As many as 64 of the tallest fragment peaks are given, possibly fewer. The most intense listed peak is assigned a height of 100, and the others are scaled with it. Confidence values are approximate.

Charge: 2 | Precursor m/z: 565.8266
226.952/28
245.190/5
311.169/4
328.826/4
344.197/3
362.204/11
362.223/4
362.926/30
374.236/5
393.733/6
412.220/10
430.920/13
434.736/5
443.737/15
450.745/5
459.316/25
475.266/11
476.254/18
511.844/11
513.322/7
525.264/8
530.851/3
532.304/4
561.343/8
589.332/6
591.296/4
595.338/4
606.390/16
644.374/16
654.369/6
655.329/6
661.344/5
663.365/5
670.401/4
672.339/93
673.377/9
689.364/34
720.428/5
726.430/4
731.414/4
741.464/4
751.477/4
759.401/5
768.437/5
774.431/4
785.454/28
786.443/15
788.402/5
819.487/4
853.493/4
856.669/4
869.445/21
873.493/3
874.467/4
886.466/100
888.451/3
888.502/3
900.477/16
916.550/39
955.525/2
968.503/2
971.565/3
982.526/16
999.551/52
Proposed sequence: VDPVNFK[hydroxyisobutyryl]LL
P(correct): 90%
Elemental formula: C54H87N11O15
Calculated mass: 1129.6383 Da
Mass error: +0.3 ppm
Explained intensity: 58%
Bonds covered: 7 of 8
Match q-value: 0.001
Residues whose order the peaks leave open: V1-D2
Peaks accounted for: 245.190 -> y2; 311.169 -> PVN internal; 362.204 -> FK[hydroxyisobutyryl] internal; 434.736 -> b7-H2O(2+); 443.737 -> b7(2+); 459.316 -> y3; 476.254 -> NFK[hydroxyisobutyryl] internal; 525.264 -> b5; 589.332 -> NFK[hydroxyisobutyryl]L internal; 606.390 -> y4; 672.339 -> b6; 720.428 -> y5; 785.454 -> PVNFK[hydroxyisobutyryl]L internal; 819.487 -> y6; 869.445 -> b7-NH3; 886.466 -> b7; 916.550 -> y7; 982.526 -> b8-NH3; 999.551 -> b8

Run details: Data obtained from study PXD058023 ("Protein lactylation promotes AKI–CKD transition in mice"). The sample was sourced from Mus musculus. Sample conditions: material: kidney. Protease: trypsin. Mass spectrometer used: timsTOF Pro. Note that fragments of known charge are reported as if singly charged.